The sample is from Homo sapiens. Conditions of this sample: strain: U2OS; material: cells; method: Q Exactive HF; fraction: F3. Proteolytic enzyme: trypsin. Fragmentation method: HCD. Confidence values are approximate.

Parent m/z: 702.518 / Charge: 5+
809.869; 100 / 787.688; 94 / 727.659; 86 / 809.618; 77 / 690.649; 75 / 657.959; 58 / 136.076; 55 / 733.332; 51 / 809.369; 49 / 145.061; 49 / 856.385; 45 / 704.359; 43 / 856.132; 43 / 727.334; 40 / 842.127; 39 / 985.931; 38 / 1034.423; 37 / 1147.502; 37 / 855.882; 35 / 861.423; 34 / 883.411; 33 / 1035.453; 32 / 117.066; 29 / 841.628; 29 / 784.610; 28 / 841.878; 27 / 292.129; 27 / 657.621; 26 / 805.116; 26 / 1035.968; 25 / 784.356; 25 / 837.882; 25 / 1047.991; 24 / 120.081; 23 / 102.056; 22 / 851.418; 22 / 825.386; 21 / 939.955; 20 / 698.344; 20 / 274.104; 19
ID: SGETSGHSGSFLYQVSTHEQSESSHGWTGPSTR at M+1 [very likely, 90%]
Elemental formula: C147H215N45O56
Bond coverage: 8 of 32
From protein: Filaggrin (FLG, P20930)
Ions assigned: {"immonium E": 102.056, "a2": 117.066, "immonium F": 120.081, "immonium Y": 136.076, "b2": 145.061, "b3": 274.104, "internal GSF": 292.129, "y18+++": 657.621, "y18+++ M+1": 657.959, "y19+++": 690.649, "y20+++": 733.332, "y21+++": 787.688, "y22+++": 825.386, "y8": 861.423, "y18++": 985.931, "b11": 1034.423, "b12": 1147.502}